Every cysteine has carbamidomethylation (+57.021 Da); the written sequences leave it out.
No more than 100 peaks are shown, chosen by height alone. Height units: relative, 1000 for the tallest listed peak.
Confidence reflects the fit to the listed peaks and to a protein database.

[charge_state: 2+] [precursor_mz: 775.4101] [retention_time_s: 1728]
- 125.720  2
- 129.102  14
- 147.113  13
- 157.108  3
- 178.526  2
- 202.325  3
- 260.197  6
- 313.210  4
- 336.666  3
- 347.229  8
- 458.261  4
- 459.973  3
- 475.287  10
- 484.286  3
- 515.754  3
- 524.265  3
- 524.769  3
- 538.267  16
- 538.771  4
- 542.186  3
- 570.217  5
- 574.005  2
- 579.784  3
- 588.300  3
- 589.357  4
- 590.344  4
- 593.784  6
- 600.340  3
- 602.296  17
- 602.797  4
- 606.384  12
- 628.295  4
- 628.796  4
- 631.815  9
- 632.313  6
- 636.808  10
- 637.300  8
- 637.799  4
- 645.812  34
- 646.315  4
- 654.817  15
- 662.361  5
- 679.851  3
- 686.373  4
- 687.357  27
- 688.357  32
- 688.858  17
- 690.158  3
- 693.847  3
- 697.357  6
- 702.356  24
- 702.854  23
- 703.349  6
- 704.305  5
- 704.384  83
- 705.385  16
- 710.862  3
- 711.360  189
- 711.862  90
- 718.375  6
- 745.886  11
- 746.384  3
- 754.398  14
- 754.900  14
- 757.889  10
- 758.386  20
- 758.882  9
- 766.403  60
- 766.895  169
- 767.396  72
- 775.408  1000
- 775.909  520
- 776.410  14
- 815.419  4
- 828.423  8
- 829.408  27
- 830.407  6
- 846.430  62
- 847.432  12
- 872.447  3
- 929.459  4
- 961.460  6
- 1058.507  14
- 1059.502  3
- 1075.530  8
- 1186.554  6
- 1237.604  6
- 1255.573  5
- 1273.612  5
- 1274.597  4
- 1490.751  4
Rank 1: RRIYDQGGEQSLK
Probability: 0.99
Could also be: none found
PTMs: none | Chemical formula: C65H108N22O22 | Precursor error: +3.1 ppm | Share of listed intensity explained: 83% | Bonds covered: 9 of 12 | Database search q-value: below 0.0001 | Source protein: DnaJ homolog subfamily A member 1 (LOC113500490, A0A7E5W8U8) | Taxon: Trichoplusia ni | Neutral mass: 1548.806 Da | Order not shown by the fragments: I3-Y4, G7-E9
Assignments:
129.102	y1-H2O
147.113	y1
260.197	y2
313.210	b2
347.229	y3
458.261	y4-NH3
475.287	y4
538.267	b9²⁺
538.771	b9²⁺ M+1
589.357	b4
593.784	b10-NH3²⁺
602.296	b10²⁺
602.797	b10²⁺ M+1
636.808	b11-H2O²⁺
637.300	b11-NH3²⁺
637.799	b11-NH3²⁺ M+1
645.812	b11²⁺
646.315	b11²⁺ M+1
686.373	b5-H2O
687.357	b5-NH3
688.357	y12-H2O²⁺
688.858	y12-H2O²⁺ M+1
693.847	b12-NH3²⁺
697.357	y12²⁺
702.356	b12²⁺
702.854	b12²⁺ M+1
703.349	b12²⁺ M+2
704.384	b5
705.385	b5 M+1
718.375	y7
766.403	precursor-H2O²⁺
766.895	precursor-NH3²⁺
767.396	precursor-NH3²⁺ M+1
775.408	precursor²⁺
775.909	precursor²⁺ M+1
776.410	precursor²⁺ M+2
815.419	b6-NH3
828.423	y8-H2O
829.408	y8-NH3
830.407	y8-NH3 M+1
846.430	y8
847.432	y8 M+1
929.459	b8-NH3
961.460	y9
1058.507	b9-NH3
1059.502	b9-NH3 M+1
1075.530	b9
1186.554	b10-NH3
1237.604	y11

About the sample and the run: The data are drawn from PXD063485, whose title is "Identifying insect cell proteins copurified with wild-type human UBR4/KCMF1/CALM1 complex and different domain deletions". Sample: Trichoplusia ni. Sample conditions: strain: High Five cells; material: purified recombinant human UBR4/KCMF1/CALM1 complex with copurified insect proteins; extract: HisTrap affinity and size-exclusion purification. Cleavage enzyme: trypsin. Setup: Orbitrap Exploris 480, HCD.